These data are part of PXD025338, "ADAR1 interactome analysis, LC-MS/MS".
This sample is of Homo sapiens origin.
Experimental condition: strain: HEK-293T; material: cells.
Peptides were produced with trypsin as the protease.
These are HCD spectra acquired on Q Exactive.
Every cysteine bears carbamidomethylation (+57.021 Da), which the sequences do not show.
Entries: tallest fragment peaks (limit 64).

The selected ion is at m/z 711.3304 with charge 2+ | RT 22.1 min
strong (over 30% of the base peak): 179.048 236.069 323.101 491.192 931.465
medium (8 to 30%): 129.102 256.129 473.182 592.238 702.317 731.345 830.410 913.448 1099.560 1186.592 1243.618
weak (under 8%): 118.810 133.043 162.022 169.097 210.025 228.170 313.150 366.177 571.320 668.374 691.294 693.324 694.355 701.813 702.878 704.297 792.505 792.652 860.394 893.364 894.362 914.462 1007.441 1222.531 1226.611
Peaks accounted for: 491.192 y5; 179.048 y1; 931.465 b9; 236.069 y2; 323.101 y3; 592.238 y6; 1099.560 b11; 830.410 b8; 1186.592 b12; 913.448 b9-H2O; 1243.618 b13; 473.182 y5-H2O; 256.129 internal PAS; 702.317 precursor-H2O²⁺; 731.345 b7; 313.150 internal PASG; 571.320 b6; 169.097 internal PA; 133.043 C(cam) immonium; 228.170 b2; 691.294 y7; 366.177 b7²⁺
Leading candidate: VKSQGACVTPASGC
Probability correct: 0.98
Modified residues: only the fixed ones; Formula: C56H96N18O21S2; Calculated monoisotopic mass: 1420.6439 Da; Precursor error: +1.7 ppm; Explained intensity: 85%; Cleavages seen: 8 of 13; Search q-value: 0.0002; Neutral mass: 1420.646 Da; Order not shown by the fragments: V1-K2, S3-A6, P10-A11